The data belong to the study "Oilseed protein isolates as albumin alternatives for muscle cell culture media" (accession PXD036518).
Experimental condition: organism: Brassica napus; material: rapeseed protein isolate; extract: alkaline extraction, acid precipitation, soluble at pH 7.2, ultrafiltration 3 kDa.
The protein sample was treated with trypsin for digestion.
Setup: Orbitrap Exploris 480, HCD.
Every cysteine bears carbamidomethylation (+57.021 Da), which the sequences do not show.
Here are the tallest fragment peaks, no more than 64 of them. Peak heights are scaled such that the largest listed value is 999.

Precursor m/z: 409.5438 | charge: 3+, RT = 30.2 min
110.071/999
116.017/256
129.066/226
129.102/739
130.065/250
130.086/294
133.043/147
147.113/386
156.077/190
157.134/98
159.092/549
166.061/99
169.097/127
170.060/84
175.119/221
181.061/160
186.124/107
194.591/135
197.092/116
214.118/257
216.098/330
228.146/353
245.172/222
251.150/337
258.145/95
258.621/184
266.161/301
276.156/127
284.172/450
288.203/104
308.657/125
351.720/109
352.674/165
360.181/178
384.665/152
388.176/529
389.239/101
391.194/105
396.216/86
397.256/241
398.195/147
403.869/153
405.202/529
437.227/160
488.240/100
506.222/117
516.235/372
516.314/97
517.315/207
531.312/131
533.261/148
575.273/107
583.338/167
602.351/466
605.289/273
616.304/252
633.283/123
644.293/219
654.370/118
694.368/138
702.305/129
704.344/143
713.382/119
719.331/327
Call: RACQQWLHK
Probability: 0.99
Modified residues: only the fixed ones; Precursor error: -3.5 ppm; Matched intensity: 47%; Observed mass: 1225.610 Da; Cleavage: one end was not made by the enzyme; Order not shown by the fragments: R1-A2
Ions assigned:
110.07,immonium H
129.10,y1-H2O
159.09,immonium W
388.18,b3
284.17,y2
147.11,y1
516.24,b4
228.15,b2
266.16,y2-H2O
130.09,y1-NH3
397.26,y3
644.29,b5
258.62,b4++
360.18,a3
583.34,y4
437.23,internal-WLH
403.87,precursor-NH3+++
133.04,immonium C(cam)
694.37,y5-NH3
194.59,b3++
488.24,a4